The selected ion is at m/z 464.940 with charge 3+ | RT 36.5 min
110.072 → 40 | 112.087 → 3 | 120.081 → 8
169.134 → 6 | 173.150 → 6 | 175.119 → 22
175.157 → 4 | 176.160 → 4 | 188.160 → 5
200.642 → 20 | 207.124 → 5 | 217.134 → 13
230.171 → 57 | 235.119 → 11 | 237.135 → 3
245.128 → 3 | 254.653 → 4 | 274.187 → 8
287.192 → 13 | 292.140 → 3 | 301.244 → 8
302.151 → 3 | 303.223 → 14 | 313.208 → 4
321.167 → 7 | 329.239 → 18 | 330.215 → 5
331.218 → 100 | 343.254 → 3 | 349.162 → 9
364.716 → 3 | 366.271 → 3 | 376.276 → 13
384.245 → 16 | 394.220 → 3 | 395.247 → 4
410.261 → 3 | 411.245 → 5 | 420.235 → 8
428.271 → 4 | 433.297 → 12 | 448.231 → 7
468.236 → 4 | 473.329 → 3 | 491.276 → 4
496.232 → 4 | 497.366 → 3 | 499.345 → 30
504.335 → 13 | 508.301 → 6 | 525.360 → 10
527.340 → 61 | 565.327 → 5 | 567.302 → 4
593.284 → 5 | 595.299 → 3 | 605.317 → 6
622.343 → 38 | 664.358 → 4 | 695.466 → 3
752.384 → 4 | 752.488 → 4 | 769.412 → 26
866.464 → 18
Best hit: [TMT6plex]-TPVPFGGPHVR - 99%
Elemental formula: C62[13C]4H102N17[15N]O15; Explained intensity: 70%; Backbone bonds with an ion: 10 of 10; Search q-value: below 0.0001; Protein match: Myozenin-3 (Myoz3, Q8R4E4); Species: Mus musculus; Stretches of unproven order: none
Fragment assignments: 175.119 y1, 274.187 y2, 411.245 y3, 508.301 y4, 254.653 y4^2, 565.327 y5, 622.343 y6, 769.412 y7, 866.464 y8, 331.218 b1, 428.271 b2, 527.340 b3, 394.220 y3-NH3, 491.276 y4-NH3, 605.317 y6-NH3, 752.384 y7-NH3, 410.261 b2-H2O, 303.223 a1, 499.345 a3, 207.124 internal-PH-CO, 217.134 internal-PF-CO, 235.119 internal-PH, 237.135 internal-HV, 245.128 internal-PF, 292.140 internal-GPH, 302.151 internal-PFG, 349.162 internal-GGPH, 593.284 internal-PFGGPH, 110.072 H immonium, 112.087 R-NH3 immonium, 120.081 F immonium, 230.171 cleaved tag

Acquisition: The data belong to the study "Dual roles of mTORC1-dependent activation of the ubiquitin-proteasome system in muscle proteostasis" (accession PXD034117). The sample analysed here came from Mus musculus. Sample details: material: skeletal muscle. Protease: trypsin. MS used: Q Exactive HF.